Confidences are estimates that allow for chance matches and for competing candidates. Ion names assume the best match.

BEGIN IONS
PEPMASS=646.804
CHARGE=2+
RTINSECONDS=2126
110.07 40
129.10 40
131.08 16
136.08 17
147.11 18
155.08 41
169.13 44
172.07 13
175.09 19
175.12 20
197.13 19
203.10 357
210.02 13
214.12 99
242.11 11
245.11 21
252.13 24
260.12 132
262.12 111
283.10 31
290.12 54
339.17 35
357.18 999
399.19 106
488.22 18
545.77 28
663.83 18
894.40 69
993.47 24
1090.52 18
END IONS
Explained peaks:
m/z 147.11: y1
m/z 894.40: y8
m/z 993.47: y9
m/z 1090.52: y10
m/z 545.77: y10 2+
m/z 129.10: y1-H2O
m/z 175.09: a2
First choice: MAPVSEDVSETK, 90%
PTMs: none
Chemical formula: C53H89N13O22S
Calculated monoisotopic mass: 1291.5966 Da
Bond coverage: 4 of 11
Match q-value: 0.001
Measured neutral mass: 1291.593 Da
Order not fixed by the main ion series: M1-A2, S5-T11

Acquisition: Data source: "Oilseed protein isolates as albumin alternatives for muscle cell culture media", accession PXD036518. Recorded for this sample: organism: Brassica napus; material: rapeseed protein isolate; extract: alkaline extraction, acid precipitation, soluble at pH 7.2, ultrafiltration 3 kDa. The protease used was trypsin. Mass spectrometer: Orbitrap Exploris 480. Fragmentation method: HCD.